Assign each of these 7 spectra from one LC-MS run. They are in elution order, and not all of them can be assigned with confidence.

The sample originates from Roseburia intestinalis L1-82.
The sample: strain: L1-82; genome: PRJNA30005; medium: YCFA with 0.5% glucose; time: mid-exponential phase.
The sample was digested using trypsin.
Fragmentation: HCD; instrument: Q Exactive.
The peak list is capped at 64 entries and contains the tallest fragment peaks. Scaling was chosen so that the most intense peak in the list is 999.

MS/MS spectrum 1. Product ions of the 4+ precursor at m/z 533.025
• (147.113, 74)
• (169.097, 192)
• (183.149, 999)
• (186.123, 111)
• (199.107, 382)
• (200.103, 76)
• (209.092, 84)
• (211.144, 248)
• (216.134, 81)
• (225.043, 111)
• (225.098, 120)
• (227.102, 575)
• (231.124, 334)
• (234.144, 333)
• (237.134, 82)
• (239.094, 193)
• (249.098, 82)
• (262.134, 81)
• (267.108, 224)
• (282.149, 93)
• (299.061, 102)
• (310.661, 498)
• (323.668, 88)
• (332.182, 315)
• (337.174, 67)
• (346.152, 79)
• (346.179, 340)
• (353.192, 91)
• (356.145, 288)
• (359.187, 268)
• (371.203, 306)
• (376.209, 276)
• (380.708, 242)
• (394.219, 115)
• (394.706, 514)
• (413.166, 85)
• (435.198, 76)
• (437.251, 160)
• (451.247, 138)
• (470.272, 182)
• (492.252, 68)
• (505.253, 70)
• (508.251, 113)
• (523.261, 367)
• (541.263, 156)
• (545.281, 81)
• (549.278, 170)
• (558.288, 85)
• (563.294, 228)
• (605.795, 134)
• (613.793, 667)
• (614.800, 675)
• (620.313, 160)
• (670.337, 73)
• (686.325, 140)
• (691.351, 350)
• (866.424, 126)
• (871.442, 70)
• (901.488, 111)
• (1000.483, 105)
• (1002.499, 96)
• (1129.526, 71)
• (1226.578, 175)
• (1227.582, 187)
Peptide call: GAKHEPAPIPEEGKW(diox)VHSK
P(correct): 0.85
Peak assignments: y1 at 147.113, int. PA at 169.097, int. PI-CO at 183.149, int. GK at 186.123, int. EP-CO at 199.107, int. EP-H2O at 209.092, int. PI at 211.144, y2-H2O at 216.134, int. HS at 225.098, int. EP at 227.102, b7^3+ at 231.124, y2 at 234.144, int. VH at 237.134, int. HE-H2O at 249.098, b5^2+ at 262.134, int. HE at 267.108, b6^2+ at 310.661, b7-H2O^2+ at 337.174, b7^2+ at 346.179, y3-H2O at 353.192, int. PEE at 356.145, y3 at 371.203, b4-H2O at 376.209, b4 at 394.219, b8^2+ at 394.706, int. PEEG at 413.166, int. HEPA at 435.198, b9^2+ at 451.247, y4 at 470.272, int. KHEP at 492.252, b5-H2O at 505.253, b5 at 523.261, int. PEEGK at 541.263, y10-H2O^2+ at 605.795, y10^2+ at 614.800, b6 at 620.313, b7 at 691.351, b9 at 901.488, y8 at 1002.499

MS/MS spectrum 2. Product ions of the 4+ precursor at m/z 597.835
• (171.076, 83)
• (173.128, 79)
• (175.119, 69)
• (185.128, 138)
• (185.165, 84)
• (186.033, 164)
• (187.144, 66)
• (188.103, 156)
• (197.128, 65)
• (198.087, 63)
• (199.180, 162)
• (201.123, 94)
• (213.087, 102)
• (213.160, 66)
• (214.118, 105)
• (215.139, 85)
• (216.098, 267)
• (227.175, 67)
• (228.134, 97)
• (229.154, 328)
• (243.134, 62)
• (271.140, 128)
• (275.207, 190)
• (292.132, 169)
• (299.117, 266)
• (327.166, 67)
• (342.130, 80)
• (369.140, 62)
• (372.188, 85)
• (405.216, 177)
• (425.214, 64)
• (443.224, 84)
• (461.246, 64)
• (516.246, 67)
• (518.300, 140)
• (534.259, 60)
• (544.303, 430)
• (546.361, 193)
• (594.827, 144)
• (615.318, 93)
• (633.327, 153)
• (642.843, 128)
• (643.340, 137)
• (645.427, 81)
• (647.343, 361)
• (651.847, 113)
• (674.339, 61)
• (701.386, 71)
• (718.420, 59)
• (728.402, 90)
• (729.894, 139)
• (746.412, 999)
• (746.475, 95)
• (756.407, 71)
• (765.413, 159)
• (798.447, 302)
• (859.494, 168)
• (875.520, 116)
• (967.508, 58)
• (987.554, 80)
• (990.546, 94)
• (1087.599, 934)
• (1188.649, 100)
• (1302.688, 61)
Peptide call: M(diox)KLIEVIAGVNTPDETVSAIKK
P(correct): 0.90
Peak assignments: int. TV-CO at 173.128, int. IA at 185.128, int. VI-CO at 185.165, int. NT-CO at 188.103, int. NT-H2O at 198.087, int. LI-CO at 199.180, int. TV at 201.123, int. PD at 213.087, int. VI at 213.160, int. VN at 214.118, int. IE-CO at 215.139, int. NT at 216.098, int. LI at 227.175, int. AGV at 228.134, int. IE at 243.134, int. GVN at 271.140, y2 at 275.207, b2 at 292.132, int. PDE at 342.130, int. GVNT at 372.188, b3 at 405.216, b4 at 518.300, y10^2+ at 544.303, y5 at 546.361, y11^2+ at 594.827, b12-NH3^2+ at 642.843, y12-NH3^2+ at 643.340, y6 at 645.427, b5 at 647.343, y12^2+ at 651.847, y13^2+ at 701.386, a6 at 718.420, b6-H2O at 728.402, y14^2+ at 729.894, b6 at 746.412, y7 at 746.475, y15-H2O^2+ at 756.407, y15^2+ at 765.413, b7 at 859.494, y8 at 875.520, b9 at 987.554, y9 at 990.546, y10 at 1087.599, y11 at 1188.649, y12 at 1302.688

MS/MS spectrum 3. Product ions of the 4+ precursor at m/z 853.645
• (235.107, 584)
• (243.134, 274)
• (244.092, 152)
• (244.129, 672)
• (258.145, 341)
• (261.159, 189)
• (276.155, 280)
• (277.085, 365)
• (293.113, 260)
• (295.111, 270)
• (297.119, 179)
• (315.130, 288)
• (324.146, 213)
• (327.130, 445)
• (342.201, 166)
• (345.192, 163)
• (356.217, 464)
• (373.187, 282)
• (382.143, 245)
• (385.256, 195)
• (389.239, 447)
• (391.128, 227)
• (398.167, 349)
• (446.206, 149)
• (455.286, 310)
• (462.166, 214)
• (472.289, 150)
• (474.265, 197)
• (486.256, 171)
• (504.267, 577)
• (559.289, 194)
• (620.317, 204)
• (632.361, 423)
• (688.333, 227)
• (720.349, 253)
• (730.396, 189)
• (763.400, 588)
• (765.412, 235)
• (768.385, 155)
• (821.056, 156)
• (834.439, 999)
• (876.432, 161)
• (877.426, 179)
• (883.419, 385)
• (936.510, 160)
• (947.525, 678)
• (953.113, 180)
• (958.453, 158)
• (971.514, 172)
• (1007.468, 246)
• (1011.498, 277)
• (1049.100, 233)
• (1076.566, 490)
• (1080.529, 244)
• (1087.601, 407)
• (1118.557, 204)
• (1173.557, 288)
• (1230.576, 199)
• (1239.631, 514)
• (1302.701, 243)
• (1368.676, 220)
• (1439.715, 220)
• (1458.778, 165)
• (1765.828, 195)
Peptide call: GVSFM(ox)EN(deam)AVDWHGKAPNDAEYEIAMKDLEK
P(correct): 0.70
Other contenders: GVSFM(ox)ENAVDWHGKAPNDAEYEIAMKDLEK picked at isotope +1 (0.20)
Either deamidation, or the instrument picked a heavier isotope.
Peak assignments, assuming the first: int. SF at 235.107, int. EI at 243.134, b3 at 244.129, y2-H2O at 258.145, y2 at 276.155, int. M(ox)E at 277.085, int. EY at 293.113, int. FM(ox) at 295.111, int. WH at 324.146, int. PND at 327.130, b4-H2O at 373.187, int. SFM(ox) at 382.143, y3 at 389.239, int. APND at 398.167, int. AMKD at 446.206, y8^2+ at 474.265, y4-H2O at 486.256, y4 at 504.267, y10^2+ at 620.317, y5 at 632.361, y6 at 763.400, y7 at 834.439, y23^3+ at 877.426, y15^2+ at 883.419, y8 at 947.525, y18^2+ at 1011.498, y9 at 1076.566, y21^2+ at 1230.576, y10 at 1239.631, y11 at 1368.676, y12 at 1439.715, y15 at 1765.828

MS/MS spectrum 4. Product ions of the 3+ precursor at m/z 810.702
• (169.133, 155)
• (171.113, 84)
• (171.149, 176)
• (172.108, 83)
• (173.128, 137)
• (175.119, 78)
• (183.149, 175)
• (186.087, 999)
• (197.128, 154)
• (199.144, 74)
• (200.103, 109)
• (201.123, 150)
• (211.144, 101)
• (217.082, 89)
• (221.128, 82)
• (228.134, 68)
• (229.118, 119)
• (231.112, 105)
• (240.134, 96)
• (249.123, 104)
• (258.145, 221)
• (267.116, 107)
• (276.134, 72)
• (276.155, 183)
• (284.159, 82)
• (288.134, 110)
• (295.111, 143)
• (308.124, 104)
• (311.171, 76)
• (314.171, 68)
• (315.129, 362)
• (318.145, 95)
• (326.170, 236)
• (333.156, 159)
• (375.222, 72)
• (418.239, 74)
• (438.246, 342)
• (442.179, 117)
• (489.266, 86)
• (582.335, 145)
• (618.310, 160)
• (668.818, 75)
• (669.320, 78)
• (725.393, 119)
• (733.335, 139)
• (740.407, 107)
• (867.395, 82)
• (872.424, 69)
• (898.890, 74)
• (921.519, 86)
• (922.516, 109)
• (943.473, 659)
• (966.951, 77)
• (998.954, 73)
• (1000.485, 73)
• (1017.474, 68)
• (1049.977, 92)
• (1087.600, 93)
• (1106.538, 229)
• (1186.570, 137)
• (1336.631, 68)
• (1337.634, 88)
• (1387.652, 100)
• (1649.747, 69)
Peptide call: (cam)-AGFTSIM(ox)FDGSHYPIDENVEK
P(correct): 0.70
Peak assignments: b2 at 186.087, y2-H2O at 258.145, y2 at 276.155, int. PID at 326.170, b3 at 333.156, y3 at 375.222, y4 at 489.266, y5 at 618.310, y6 at 733.335, y15^2+ at 898.890, y8 at 943.473, y17-CH4SO^2+ at 966.951, y17^2+ at 998.954, y9 at 1106.538, y12 at 1387.652, y14 at 1649.747

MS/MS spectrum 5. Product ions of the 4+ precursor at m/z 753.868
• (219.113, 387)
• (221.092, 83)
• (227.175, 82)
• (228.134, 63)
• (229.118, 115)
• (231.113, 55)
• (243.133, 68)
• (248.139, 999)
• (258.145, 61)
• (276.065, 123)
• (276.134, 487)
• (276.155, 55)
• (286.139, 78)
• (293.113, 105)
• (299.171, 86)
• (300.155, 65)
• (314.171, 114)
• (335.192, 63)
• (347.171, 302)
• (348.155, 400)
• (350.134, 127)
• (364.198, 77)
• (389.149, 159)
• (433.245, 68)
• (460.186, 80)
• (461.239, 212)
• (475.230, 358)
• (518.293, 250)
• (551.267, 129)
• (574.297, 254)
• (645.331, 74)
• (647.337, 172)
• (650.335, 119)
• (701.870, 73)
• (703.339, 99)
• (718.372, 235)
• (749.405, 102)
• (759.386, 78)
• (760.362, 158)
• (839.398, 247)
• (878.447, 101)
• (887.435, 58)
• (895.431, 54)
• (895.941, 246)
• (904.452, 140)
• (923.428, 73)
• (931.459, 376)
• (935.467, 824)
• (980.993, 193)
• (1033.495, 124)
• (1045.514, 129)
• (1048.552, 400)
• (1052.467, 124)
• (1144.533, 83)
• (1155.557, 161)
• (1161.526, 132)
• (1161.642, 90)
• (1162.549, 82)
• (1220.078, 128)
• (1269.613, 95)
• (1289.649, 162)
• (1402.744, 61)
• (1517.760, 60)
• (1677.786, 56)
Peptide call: (cam)-AFAQVEGYEVALC(cam)DIKQEWAEGGKEK
P(correct): 0.70
Peak assignments: int. FA at 219.113, int. GY at 221.092, int. QV at 228.134, int. VE at 229.118, a2 at 248.139, y2-H2O at 258.145, int. C(cam)D at 276.065, b2 at 276.134, y2 at 276.155, int. VEG at 286.139, int. YE at 293.113, int. AQV at 299.171, int. EVA at 300.155, b3 at 347.171, int. EGY at 350.134, int. LC(cam)D at 389.149, int. ALC(cam)D at 460.186, b4 at 475.230, y5 at 518.293, b5 at 574.297, y11^2+ at 645.331, y6 at 647.337, y12^2+ at 701.870, b6 at 703.339, y7 at 718.372, y13^2+ at 759.386, b7 at 760.362, y14^2+ at 839.398, a8 at 895.431, y15^2+ at 895.941, y8 at 904.452, b8 at 923.428, y16^2+ at 931.459, y17^2+ at 980.993, y9 at 1033.495, y18^2+ at 1045.514, b9 at 1052.467, y10-NH3 at 1144.533, y20^2+ at 1155.557, y21^2+ at 1220.078, y22^2+ at 1269.613, y11 at 1289.649, y12 at 1402.744, y13 at 1517.760, y14 at 1677.786

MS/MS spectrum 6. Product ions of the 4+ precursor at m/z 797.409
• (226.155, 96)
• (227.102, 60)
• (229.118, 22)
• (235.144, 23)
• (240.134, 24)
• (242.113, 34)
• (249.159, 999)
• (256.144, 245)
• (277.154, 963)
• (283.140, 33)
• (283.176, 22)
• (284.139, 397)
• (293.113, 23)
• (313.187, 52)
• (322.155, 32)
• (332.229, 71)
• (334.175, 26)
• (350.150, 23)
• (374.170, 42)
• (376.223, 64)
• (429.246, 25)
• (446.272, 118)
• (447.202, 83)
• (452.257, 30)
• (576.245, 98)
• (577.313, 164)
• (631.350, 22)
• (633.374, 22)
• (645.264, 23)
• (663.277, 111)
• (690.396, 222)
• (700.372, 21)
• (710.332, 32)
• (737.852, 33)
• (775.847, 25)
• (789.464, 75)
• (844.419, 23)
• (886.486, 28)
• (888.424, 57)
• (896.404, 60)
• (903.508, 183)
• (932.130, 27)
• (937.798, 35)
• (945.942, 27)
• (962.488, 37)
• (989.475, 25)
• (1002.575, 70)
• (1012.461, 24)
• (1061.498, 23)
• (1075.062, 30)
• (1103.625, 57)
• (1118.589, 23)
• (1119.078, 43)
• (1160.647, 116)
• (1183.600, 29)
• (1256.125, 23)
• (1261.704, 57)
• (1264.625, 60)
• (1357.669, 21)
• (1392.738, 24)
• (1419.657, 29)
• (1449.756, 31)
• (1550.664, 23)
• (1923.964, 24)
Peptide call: LYVPWYESPKPEFTGMTGTVNVLMNK(cam)K
P(correct): 0.70
Other contenders: LYVPWYESPKPEFTGMTGTVNVLMNKK(cam) (0.05)
Too few site-determining ions to place the modification firmly.
Peak assignments, assuming the first: int. PK at 226.155, int. PE at 227.102, a2 at 249.159, int. PW-CO at 256.144, b2 at 277.154, int. PW at 284.139, int. YE at 293.113, int. SPK at 313.187, int. WY-CO at 322.155, y2 at 332.229, int. WY at 350.150, int. PEF at 374.170, b3 at 376.223, y3-NH3 at 429.246, y3 at 446.272, int. PWY at 447.202, y7^2+ at 452.257, int. PWYE at 576.245, y4 at 577.313, y11^2+ at 631.350, int. PWYES at 663.277, y5 at 690.396, y6 at 789.464, y7-NH3 at 886.486, y7 at 903.508, y24^3+ at 937.798, y17^2+ at 962.488, y8 at 1002.575, y19^2+ at 1075.062, y9 at 1103.625, y10 at 1160.647, y22-NH3^2+ at 1256.125, y11 at 1261.704, y22^2+ at 1264.625, y23^2+ at 1357.669, y12 at 1392.738, y13 at 1449.756, y17 at 1923.964

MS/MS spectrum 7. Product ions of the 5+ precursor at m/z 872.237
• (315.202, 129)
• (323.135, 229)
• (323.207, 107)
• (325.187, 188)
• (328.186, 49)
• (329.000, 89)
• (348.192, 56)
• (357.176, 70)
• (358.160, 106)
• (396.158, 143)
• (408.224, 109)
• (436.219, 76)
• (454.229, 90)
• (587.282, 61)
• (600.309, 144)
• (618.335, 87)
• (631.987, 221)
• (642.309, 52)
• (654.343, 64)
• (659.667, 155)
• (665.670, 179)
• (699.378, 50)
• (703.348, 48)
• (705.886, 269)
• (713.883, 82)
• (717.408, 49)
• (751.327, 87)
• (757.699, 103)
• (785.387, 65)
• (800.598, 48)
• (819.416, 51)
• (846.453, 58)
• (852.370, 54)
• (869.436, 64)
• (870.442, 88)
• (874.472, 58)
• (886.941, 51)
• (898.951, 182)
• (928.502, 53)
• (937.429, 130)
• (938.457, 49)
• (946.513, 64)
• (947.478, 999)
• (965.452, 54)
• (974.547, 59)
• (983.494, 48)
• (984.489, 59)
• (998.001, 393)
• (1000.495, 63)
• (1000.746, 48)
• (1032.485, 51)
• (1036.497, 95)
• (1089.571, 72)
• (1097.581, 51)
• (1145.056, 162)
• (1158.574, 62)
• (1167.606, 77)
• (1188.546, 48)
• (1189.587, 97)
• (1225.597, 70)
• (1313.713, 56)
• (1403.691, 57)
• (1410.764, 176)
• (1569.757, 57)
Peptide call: DIEPNLEAGNM(ox)LMFAHGFNIHFGC(cam)IVPPKDVDVTMIAPK picked at isotope +3
P(correct): 0.25
Other contenders: DIEPNLEAGNMLM(ox)FAHGFNIHFGC(cam)IVPPKDVDVTMIAPK picked at isotope +3 (0.25)
Too few site-determining ions to place the modification firmly.
Peak assignments, assuming the first: y3 at 315.202, b3 at 358.160, y13^2+ at 705.886, y8 at 874.472, y21-NH3^2+ at 1167.606, y12 at 1313.713, y13 at 1410.764